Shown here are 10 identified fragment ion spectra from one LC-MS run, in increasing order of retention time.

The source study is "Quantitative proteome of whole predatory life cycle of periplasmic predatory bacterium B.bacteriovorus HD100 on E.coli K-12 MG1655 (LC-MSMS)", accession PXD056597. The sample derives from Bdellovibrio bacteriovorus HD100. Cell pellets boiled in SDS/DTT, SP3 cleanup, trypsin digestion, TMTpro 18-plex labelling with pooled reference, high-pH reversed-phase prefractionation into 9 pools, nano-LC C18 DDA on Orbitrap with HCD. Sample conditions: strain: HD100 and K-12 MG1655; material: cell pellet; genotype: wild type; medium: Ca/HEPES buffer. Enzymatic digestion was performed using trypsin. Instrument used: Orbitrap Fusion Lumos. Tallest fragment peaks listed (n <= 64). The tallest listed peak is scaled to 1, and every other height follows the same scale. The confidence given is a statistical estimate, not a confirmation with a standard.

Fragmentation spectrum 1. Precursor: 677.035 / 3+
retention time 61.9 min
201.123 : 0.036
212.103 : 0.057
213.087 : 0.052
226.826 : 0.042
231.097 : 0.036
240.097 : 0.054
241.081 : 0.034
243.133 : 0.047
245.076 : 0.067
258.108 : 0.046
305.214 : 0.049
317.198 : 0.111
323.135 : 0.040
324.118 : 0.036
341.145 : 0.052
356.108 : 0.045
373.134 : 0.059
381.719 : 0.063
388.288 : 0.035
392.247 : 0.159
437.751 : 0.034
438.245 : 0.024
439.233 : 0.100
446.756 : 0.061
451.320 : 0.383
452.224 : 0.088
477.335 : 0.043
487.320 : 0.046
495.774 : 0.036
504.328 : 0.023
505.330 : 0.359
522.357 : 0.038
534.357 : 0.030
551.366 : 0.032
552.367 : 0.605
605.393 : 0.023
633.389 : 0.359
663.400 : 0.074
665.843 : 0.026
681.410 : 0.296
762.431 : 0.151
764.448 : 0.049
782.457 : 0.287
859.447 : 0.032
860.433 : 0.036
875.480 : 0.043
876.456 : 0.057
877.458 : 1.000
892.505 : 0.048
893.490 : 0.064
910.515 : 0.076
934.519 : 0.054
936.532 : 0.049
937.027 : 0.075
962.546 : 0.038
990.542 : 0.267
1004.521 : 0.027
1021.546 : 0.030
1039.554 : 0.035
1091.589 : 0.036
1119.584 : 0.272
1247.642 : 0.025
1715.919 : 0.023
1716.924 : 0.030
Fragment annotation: int TE-H2O at 213.087, int TE at 231.097, int QE-H2O at 240.097, int LE at 243.133, int ED at 245.076, int QE at 258.108, tag ion at 305.214, int QED at 373.134, b1 at 392.247, y5-H2O++ at 446.756, y1 at 451.320, a2 at 477.335, b2-H2O at 487.320, b2 at 505.330, y2-H2O at 534.357, y2 at 552.367, a3 at 605.393, b3 at 633.389, y3-H2O at 663.400, y3 at 681.410, b4 at 762.431, y4-H2O at 764.448, y4 at 782.457, b5-H2O at 859.447, b5-NH3 at 860.433, b5 at 877.458, y5-H2O at 892.505, y5-NH3 at 893.490, y5 at 910.515, a6 at 962.546, b6 at 990.542, y6-H2O at 1021.546, y6 at 1039.554, a7 at 1091.589, b7 at 1119.584, b8 at 1247.642
Putative peptide: (+304.21)-SIQEDLEQTETK(+304.21)
P(correct): 99%
From protein: Trigger factor (tig, Q6MH01) | Location: 270-281 | Residues the ladder does not order: none

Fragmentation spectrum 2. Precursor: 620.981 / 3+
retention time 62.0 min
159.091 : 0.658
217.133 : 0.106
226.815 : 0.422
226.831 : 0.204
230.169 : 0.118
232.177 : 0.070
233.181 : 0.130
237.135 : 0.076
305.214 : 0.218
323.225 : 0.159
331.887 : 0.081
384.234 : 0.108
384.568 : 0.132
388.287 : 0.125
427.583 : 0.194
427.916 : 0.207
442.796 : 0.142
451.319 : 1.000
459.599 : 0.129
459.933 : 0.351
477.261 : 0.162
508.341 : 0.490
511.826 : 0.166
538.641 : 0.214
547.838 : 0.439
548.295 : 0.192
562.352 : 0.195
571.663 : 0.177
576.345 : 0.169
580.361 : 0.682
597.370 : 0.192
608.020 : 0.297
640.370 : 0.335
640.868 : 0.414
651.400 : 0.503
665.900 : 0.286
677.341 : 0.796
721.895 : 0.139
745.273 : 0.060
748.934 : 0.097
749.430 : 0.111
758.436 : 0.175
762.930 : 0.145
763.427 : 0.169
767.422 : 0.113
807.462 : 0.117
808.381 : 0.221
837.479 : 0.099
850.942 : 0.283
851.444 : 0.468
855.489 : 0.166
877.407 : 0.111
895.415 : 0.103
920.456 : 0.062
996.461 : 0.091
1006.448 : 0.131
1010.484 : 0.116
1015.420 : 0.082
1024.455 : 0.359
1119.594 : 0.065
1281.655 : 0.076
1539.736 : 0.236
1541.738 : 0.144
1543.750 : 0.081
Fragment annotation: imm(W) at 159.091, tag ion at 305.214, y1 at 451.319, b2 at 477.261, b3 at 548.295, y2-H2O at 562.352, y2 at 580.361, y3 at 651.400, b4 at 677.341, b5 at 808.381, y4 at 837.479, b6-H2O at 877.407, b6 at 895.415, a7 at 996.461, b7-H2O at 1006.448, b7 at 1024.455
Putative peptide: (+304.21)-GDAEMSEWAEK(+304.21)
P(correct): 99%
From protein: FecR protein domain-containing protein (Bd2405, Q6MKI5) | Location: 697-707 | Residues the ladder does not order: G1-D2

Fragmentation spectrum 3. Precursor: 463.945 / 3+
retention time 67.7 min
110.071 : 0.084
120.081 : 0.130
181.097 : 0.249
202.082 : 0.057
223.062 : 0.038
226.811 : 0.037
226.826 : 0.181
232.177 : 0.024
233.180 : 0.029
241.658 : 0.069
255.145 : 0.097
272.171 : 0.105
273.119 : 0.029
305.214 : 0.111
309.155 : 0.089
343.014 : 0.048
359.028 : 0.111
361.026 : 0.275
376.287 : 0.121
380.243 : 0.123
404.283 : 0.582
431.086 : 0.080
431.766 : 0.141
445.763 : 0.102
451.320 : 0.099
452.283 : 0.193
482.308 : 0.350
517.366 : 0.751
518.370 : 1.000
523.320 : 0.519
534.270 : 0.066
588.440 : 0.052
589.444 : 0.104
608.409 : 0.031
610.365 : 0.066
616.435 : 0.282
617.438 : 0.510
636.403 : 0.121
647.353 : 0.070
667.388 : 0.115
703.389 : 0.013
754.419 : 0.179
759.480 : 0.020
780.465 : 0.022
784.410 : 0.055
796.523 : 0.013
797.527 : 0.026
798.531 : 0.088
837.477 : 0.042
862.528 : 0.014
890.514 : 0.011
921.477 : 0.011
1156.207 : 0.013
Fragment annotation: imm(F) at 120.081, int SGG at 202.082, y4++ at 241.658, y2-NH3 at 255.145, y2 at 272.171, int SGGA at 273.119, tag ion at 305.214, b1 at 452.283, y4 at 482.308, b2 at 523.320, a3 at 608.409, y6 at 610.365, b3 at 636.403, y7 at 667.388, y8 at 754.419, b6 at 837.477
Putative peptide: (+304.21)-FAISGGAPIPR
P(correct): 99%
From protein: Long-chain fatty-acid-CoA ligase (Bd3149, Q6MIK6) | Location: 344-354 | Residues the ladder does not order: P8-I9, P10-R11

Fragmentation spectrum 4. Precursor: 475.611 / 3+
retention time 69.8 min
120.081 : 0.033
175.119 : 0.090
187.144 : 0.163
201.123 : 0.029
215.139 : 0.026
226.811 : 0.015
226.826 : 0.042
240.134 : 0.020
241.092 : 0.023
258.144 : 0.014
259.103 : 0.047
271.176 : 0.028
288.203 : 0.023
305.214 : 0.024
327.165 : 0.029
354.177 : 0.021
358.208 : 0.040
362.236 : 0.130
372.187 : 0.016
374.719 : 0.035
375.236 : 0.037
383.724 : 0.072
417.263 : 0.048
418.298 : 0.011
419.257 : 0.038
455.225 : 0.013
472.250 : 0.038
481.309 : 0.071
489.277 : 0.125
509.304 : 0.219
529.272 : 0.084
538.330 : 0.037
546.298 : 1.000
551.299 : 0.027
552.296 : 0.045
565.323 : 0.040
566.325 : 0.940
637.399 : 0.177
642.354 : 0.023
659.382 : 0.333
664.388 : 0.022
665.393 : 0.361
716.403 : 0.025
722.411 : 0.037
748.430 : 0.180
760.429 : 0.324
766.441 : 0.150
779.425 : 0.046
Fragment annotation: imm(F) at 120.081, y1 at 175.119, int TL-CO at 187.144, int VT at 201.123, int TL at 215.139, int GVT-H2O at 240.134, int GNS-H2O at 241.092, int GVT at 258.144, int GNS at 259.103, y2-NH3 at 271.176, y2 at 288.203, tag ion at 305.214, y3-NH3 at 358.208, b1 at 362.236, int LGNS at 372.187, y3 at 375.236, y4-NH3 at 472.250, a2 at 481.309, y4 at 489.277, b2 at 509.304, y5-NH3 at 529.272, a3 at 538.330, y5 at 546.298, b3 at 566.325, a4 at 637.399, y6-NH3 at 642.354, y6 at 659.382, b4 at 665.393, b5-H2O at 748.430, y7 at 760.429, b5 at 766.441
Putative peptide: (+304.21)-GFGVTLGNSLR
P(correct): 99%
From protein: DNA-directed RNA polymerase subunit alpha (rpoA, Q6MJ36) | Location: 40-50 | Residues the ladder does not order: none

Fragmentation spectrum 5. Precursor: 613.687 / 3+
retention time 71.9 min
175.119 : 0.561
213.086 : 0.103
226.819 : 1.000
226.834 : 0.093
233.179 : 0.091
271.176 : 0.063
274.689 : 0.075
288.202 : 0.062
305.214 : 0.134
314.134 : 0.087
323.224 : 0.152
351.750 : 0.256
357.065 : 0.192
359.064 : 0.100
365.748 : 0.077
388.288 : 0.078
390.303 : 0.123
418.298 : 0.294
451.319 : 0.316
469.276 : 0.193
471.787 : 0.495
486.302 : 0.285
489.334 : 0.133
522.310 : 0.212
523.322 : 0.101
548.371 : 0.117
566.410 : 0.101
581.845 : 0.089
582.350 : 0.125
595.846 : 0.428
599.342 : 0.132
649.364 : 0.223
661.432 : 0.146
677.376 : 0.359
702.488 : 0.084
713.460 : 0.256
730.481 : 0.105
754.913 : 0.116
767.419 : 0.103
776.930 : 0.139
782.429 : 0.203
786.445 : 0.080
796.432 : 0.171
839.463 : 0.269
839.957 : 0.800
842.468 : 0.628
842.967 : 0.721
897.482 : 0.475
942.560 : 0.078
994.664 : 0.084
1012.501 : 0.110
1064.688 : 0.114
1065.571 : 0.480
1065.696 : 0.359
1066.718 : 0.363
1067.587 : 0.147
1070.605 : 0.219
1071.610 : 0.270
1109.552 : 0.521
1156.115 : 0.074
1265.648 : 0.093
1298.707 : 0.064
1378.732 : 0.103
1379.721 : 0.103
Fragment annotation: y1 at 175.119, y2-NH3 at 271.176, y2 at 288.202, tag ion at 305.214, int PDT at 314.134, b4++ at 365.748, y4-NH3 at 469.276, b6++ at 471.787, y4 at 486.302, b7++ at 522.310, b8++ at 595.846, y5 at 649.364, b9++ at 677.376, a4 at 702.488, b4-NH3 at 713.460, b4 at 730.481, b11-H2O++ at 767.419, y6 at 796.432, y7 at 897.482, b6 at 942.560, y8 at 1012.501, y9 at 1109.552, y11 at 1265.648, y12 at 1378.732
Putative peptide: (+304.21)-RLGVPDTFYPTLR
P(correct): 99%
From protein: Peptidase C1A papain C-terminal domain-containing protein (Bd3247, Q6MIB8) | Location: 65-77 | Residues the ladder does not order: G3-V4, P10-T11

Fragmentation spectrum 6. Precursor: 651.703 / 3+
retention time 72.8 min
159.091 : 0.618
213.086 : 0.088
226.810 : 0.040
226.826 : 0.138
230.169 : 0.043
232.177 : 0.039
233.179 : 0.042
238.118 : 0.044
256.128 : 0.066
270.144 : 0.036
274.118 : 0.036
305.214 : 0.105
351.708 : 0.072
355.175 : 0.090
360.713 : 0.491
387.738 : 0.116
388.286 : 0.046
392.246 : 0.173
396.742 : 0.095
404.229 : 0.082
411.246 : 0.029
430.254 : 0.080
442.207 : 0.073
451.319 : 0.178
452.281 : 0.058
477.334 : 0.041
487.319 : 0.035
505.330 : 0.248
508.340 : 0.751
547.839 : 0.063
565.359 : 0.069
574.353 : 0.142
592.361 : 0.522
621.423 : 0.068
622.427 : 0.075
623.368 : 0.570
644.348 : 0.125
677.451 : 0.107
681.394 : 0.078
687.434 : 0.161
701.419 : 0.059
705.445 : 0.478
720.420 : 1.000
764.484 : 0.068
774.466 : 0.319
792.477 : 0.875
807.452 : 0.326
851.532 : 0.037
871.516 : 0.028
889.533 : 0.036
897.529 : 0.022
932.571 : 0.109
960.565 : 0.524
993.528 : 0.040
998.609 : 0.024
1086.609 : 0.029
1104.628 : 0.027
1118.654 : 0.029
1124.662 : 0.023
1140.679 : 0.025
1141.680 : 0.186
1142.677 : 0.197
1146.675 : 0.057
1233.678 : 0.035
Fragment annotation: imm(W) at 159.091, int PD at 213.086, int SPA-H2O at 238.118, int SPA at 256.128, int WS at 274.118, tag ion at 305.214, y4-H2O++ at 351.708, int PAW at 355.175, y4++ at 360.713, b1 at 392.246, y5++ at 404.229, int SPAW at 442.207, y1 at 451.319, a2 at 477.334, b2-H2O at 487.319, b2 at 505.330, y2 at 508.340, b3-H2O at 574.353, b3 at 592.361, y3 at 623.368, a4 at 677.451, b4-H2O at 687.434, b4 at 705.445, y4 at 720.420, a5 at 764.484, b5-H2O at 774.466, b5 at 792.477, y5 at 807.452, b6-H2O at 871.516, b6 at 889.533, a7 at 932.571, b7 at 960.565, y6 at 993.528, b9 at 1233.678
Putative peptide: (+304.21)-SISISPAWSPDGK(+304.21)
P(correct): 99%
From protein: Tol-Pal system protein TolB (tolB, Q6MRB2) | Location: 216-228 | Residues the ladder does not order: none

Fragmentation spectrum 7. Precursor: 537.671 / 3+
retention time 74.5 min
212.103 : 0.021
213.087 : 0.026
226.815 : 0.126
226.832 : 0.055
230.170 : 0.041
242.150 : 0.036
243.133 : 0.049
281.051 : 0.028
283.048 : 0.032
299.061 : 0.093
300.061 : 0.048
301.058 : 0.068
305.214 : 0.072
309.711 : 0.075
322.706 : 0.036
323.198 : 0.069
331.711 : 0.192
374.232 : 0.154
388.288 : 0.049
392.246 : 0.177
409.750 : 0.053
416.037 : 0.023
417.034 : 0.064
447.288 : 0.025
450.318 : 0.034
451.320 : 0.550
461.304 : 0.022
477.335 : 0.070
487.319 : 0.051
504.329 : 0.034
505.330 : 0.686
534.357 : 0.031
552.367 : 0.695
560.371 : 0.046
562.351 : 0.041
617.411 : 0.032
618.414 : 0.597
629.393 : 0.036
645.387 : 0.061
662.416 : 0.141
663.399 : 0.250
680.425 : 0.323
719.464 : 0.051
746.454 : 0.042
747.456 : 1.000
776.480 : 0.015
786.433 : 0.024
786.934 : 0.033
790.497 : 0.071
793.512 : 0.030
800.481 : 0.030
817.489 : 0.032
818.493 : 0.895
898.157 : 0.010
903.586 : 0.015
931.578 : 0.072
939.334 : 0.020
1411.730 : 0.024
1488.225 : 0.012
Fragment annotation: int IQ at 242.150, int IE at 243.133, tag ion at 305.214, y3-H2O++ at 331.711, b1 at 392.246, y1 at 451.320, a2 at 477.335, b2-H2O at 487.319, b2 at 505.330, y2-H2O at 534.357, y2 at 552.367, b3 at 618.414, y3-H2O at 662.416, y3-NH3 at 663.399, y3 at 680.425, a4 at 719.464, b4 at 747.456, y4-NH3 at 776.480, a5 at 790.497, y4 at 793.512, b5-H2O at 800.481, b5 at 818.493, a6 at 903.586, b6 at 931.578
Putative peptide: (+304.21)-SIIEAIQTK(+304.21)
P(correct): 99%
From protein: Exonuclease (B9G79_03145, A0A1Z3N582) | Location: 209-217 | Residues the ladder does not order: none

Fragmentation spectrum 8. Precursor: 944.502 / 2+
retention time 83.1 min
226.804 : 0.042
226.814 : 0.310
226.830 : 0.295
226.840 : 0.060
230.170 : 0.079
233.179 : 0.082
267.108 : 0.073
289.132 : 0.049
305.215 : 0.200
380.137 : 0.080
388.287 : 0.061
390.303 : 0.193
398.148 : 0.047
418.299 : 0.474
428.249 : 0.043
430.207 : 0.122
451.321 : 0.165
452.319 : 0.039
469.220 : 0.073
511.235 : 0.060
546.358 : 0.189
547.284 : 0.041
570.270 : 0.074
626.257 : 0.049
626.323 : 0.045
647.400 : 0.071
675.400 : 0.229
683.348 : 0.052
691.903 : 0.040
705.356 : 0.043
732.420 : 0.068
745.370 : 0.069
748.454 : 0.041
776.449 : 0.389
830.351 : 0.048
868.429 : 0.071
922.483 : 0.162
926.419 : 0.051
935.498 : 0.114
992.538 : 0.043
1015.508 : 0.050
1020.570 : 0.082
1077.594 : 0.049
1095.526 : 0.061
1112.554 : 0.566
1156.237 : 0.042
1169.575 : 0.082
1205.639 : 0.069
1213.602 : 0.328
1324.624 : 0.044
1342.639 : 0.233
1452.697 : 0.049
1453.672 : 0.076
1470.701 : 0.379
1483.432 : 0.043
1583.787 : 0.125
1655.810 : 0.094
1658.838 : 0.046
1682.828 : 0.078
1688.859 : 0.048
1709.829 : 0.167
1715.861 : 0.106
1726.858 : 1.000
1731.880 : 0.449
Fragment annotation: y2-NH3 at 289.132, tag ion at 305.215, a1 at 390.303, b1 at 418.299, int PFGQ at 430.207, y3 at 469.220, b2 at 546.358, y4 at 570.270, a3 at 647.400, b3 at 675.400, y5 at 683.348, a4 at 748.454, b4 at 776.449, y7 at 868.429, precursor-H2O++ at 935.498, y8 at 1015.508, b6 at 1020.570, b7 at 1077.594, y9-NH3 at 1095.526, y9 at 1112.554, b8 at 1205.639, y10 at 1213.602, y11-H2O at 1324.624, y11 at 1342.639, y12-H2O at 1452.697, y12-NH3 at 1453.672, y12 at 1470.701
Putative peptide: (+304.21)-LQETPFGQLTYMR
P(correct): 99%
From protein: Elongation factor G 2 (fusA2, Q6MP77) | Location: 318-330 | Residues the ladder does not order: Y11-R13

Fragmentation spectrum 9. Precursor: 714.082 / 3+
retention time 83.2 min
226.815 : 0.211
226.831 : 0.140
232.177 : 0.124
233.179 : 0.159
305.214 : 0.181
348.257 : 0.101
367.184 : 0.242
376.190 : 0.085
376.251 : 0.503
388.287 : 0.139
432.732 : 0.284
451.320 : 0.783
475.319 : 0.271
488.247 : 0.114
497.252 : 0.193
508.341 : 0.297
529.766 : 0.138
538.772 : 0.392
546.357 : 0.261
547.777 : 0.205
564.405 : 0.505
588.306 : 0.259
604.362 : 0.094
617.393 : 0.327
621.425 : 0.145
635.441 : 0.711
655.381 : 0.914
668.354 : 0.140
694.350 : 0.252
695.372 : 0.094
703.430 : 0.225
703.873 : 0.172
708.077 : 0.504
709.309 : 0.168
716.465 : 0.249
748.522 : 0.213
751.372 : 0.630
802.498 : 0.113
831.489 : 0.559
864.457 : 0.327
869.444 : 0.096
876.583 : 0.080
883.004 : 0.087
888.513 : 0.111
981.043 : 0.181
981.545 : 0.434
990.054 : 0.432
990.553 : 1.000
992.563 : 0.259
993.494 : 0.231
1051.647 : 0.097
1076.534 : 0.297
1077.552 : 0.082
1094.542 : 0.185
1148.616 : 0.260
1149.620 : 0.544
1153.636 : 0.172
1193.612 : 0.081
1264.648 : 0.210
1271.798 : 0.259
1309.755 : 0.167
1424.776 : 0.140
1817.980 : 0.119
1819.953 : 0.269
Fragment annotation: tag ion at 305.214, a1 at 348.257, b1 at 376.251, y1 at 451.320, y2 at 564.405, y3 at 635.441, b4 at 694.350, precursor-H2O+++ at 708.077, y4 at 748.522, b5 at 751.372, b6 at 864.457, y5 at 876.583, b7 at 993.494, b8-H2O at 1076.534, b8 at 1094.542, b9 at 1193.612, b10 at 1264.648
Putative peptide: (+304.21)-AC(+57.02)GTGLETVAQIALK(+304.21)
P(correct): 99%
From protein: Acetyl-CoA acyltransferase (Bd2070, Q6MLE2) | Location: 93-107 | Residues the ladder does not order: C2-T4

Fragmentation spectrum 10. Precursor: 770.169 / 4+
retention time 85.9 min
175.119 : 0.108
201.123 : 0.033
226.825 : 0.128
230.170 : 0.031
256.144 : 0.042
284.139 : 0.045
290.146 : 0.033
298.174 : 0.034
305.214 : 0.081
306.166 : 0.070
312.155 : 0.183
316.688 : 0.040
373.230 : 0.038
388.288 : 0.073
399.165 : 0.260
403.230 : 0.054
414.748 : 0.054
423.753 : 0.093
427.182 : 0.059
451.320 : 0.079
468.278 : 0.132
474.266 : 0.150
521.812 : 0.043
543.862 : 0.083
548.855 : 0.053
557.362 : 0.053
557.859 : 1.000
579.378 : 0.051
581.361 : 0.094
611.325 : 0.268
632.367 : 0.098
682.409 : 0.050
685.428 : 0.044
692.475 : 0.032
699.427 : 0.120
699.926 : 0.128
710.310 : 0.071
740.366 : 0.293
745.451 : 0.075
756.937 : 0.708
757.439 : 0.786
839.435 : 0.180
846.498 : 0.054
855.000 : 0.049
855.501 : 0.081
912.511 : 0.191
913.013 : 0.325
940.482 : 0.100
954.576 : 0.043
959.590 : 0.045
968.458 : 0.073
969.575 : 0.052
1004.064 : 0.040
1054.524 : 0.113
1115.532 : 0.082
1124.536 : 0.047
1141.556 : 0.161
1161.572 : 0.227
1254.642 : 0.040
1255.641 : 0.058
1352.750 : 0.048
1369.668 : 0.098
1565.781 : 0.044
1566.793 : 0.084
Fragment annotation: y1 at 175.119, int LS at 201.123, int PW-CO at 256.144, int PW at 284.139, y2 at 290.146, tag ion at 305.214, y5++ at 306.166, int DPV at 312.155, int PWD at 399.165, y3 at 403.230, int DPVD at 427.182, b1 at 468.278, y4 at 474.266, b4-H2O++ at 548.855, b4++ at 557.859, b2 at 581.361, y5 at 611.325, b3 at 682.409, b6++ at 699.427, b6++ 13C at 699.926, int PWDPVD at 710.310, y6 at 740.366, b7++ at 756.937, b7++ 13C at 757.439, y7 at 839.435, b9++ at 855.000, b9++ 13C at 855.501, b10++ at 912.511, b10++ 13C at 913.013, y8 at 940.482, b12-NH3++ at 1004.064, y9 at 1054.524, y10-NH3 at 1124.536, y10 at 1141.556, y11 at 1254.642, y11 13C at 1255.641, y12 at 1369.668, y14 at 1565.781
Putative peptide: (+304.21)-YLTK(+304.21)PWDPVDLSNTVEHAIDR
P(correct): 99%
From protein: histidine kinase (asgA, Q6MI65) | Location: 147-167 | Residues the ladder does not order: P5-W6, P8-V9